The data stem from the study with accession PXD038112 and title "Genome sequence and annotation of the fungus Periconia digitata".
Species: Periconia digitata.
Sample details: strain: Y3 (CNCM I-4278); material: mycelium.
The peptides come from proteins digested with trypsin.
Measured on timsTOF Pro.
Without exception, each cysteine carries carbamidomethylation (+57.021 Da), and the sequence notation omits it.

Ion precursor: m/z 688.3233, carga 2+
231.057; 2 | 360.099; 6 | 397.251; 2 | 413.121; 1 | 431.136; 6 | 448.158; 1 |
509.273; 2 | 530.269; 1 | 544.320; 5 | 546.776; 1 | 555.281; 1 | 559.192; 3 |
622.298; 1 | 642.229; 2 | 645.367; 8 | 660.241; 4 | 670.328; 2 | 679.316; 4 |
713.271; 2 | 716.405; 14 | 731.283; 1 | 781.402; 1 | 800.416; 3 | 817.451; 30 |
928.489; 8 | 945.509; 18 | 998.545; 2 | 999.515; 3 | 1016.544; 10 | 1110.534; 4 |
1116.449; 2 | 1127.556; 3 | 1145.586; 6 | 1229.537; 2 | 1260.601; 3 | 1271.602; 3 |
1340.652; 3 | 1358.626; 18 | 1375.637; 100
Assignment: DDEAQTATFHLK
Assignment confidence: very strong, 99%
Chemical formula: C59H90N16O22 | Theoretical neutral mass: 1374.6416 Da | Explained intensity: 87% | Bonds covered: 11 of 11 | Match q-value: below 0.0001 | Organism: Periconia digitata | Measured neutral mass: 1374.632 Da
Labelled peaks: 231.057 is b2 | 360.099 is b3 | 397.251 is y3 | 413.121 is b4-H2O | 431.136 is b4 | 544.320 is y4 | 559.192 is b5 | 622.298 is y11-NH3++ | 642.229 is b6-H2O | 645.367 is y5 | 660.241 is b6 | 679.316 is parent-H2O++ | 713.271 is b7-H2O | 716.405 is y6 | 731.283 is b7 | 800.416 is y7-NH3 | 817.451 is y7 | 928.489 is y8-NH3 | 945.509 is y8 | 998.545 is y9-H2O | 999.515 is y9-NH3 | 1016.544 is y9 | 1116.449 is b10 | 1127.556 is y10-H2O | 1145.586 is y10 | 1229.537 is b11 | 1260.601 is y11 | 1375.637 is parent